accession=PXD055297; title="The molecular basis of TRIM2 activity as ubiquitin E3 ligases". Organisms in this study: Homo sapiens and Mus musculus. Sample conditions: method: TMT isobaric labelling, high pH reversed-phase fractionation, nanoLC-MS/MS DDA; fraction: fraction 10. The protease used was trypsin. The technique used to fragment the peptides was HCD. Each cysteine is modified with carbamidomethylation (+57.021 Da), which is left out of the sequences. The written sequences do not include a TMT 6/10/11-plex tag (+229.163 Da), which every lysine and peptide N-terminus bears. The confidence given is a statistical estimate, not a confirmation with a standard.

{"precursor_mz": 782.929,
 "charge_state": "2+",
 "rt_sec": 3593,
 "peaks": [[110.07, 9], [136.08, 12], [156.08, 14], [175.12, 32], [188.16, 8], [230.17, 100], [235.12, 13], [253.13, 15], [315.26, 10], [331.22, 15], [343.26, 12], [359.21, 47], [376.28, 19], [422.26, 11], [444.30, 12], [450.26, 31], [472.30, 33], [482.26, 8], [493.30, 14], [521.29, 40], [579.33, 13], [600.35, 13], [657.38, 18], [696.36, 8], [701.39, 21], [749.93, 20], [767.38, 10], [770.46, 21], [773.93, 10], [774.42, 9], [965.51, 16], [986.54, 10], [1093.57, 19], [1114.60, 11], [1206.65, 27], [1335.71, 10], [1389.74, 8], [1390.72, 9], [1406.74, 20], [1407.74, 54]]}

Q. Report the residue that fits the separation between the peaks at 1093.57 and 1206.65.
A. Observed 113.08, residue mass 113.08, matched to leucine or isoleucine (L/I).

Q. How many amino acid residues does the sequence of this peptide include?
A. 11 amino acid residues.

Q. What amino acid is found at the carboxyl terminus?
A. That is arginine (R).

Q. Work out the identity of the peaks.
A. 136.08 (imm(Y)) | 175.12 (y1) | 230.17 (intact tag) | 331.22 (a1) | 359.21 (b1) | 444.30 (a2) | 472.30 (b2) | 579.33 (y4) | 600.35 (b3) | 657.38 (b4) | 770.46 (b5) | 773.93 (precursor-H2O²⁺) | 774.42 (precursor-NH3²⁺) | 965.51 (y8) | 986.54 (b7) | 1093.57 (y9) | 1114.60 (b8) | 1206.65 (y10)

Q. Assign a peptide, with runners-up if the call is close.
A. {"EIQGISEQYLR": 0.99}

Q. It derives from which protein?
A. 5'-3' exoribonuclease 1 (Xrn1, P97789, Mus musculus), residues 773 to 783.

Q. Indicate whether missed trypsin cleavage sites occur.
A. The peptide contains none.

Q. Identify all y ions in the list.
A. y1, y4, y8, y9 and y10.